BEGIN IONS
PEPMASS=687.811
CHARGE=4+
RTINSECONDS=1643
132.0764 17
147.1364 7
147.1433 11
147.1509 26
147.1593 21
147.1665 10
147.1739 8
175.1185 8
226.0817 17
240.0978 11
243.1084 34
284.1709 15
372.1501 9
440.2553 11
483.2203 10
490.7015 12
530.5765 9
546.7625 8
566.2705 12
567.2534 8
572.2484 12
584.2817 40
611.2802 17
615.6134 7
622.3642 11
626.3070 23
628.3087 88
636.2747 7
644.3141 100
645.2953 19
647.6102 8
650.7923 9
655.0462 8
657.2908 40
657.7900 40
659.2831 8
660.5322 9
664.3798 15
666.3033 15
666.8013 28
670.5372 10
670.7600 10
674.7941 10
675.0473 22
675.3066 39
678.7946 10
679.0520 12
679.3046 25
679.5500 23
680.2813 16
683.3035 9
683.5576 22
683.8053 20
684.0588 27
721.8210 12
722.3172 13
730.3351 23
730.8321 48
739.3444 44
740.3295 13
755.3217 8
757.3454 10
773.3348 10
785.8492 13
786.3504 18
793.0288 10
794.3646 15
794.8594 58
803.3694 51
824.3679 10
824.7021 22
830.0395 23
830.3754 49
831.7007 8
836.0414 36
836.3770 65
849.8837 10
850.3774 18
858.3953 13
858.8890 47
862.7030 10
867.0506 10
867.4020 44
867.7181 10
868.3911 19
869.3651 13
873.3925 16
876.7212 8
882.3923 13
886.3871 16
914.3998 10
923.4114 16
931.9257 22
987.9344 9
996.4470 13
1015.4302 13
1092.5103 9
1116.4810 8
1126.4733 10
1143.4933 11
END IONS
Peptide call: NQEKEQEEQQQQEGHNNKEEHK [confident]
PTMs: none
Calculated mass: 2747.2131 Da
Bond coverage: 11 of 21
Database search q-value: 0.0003
Source protein: RNA polymerase II degradation factor 1 (DEF1, P35732)
Protein positions: 197-218
Precursor neutral mass: 2747.215 Da
Fragment assignments: y20+++ M+1 836.3770, y13-NH3++ 794.8594, y13++ 803.3694, y12-NH3++ 730.8321, y14-NH3++ 858.8890, y12++ 739.3444, y14++ 867.4020, y11++ 675.3066, y20+++ 836.0414, b2 243.1084, y11-NH3++ 666.8013, precursor-NH3++++ M+2 684.0588, y12-H2O++ 730.3351, y15++ 931.9257, precursor-NH3++++ 683.5576, precursor-NH3++++ M+1 683.8053, b2-NH3 226.0817, y10++ 611.2802, b7 886.3871, y15-NH3++ 923.4114, y11-H2O++ 666.3033, y13-H2O++ 794.3646, y2 284.1709, b8 1015.4302, b7-NH3 869.3651, y14-H2O++ 858.3953, y16++ 996.4470, b9++ 572.2484, b9 1143.4933, b6 757.3454, y19+++ 793.0288, b4-NH3 483.2203, b9-NH3 1126.4733, precursor-H2O++++ 683.3035, b3 372.1501, y16-NH3++ 987.9344, y9 1092.5103, b12-H2O++ 755.3217, y9++ 546.7625, y18-NH3++ 1116.4810, b10++ 636.2747

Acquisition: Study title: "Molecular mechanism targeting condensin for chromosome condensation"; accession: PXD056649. The sample under study is from Saccharomyces cerevisiae. Purified proteins crosslinked with BS3 (or EDC/NHS), resolved by SDS-PAGE, bands reduced, alkylated, digested with GluC plus trypsin or trypsin only; EASY-Spray 50 cm C18 nanoLC, Orbitrap Fusion Lumos, high/high MS and MS2 in Orbitrap. Conditions of this sample: material: recombinant full-length Sgo1 with condensin holo-complex; treatment: BS3 crosslinking; extract: gel band, GluC then trypsin digest. The protein sample was treated with trypsin for digestion. For these measurements the instrument was Orbitrap Fusion Lumos.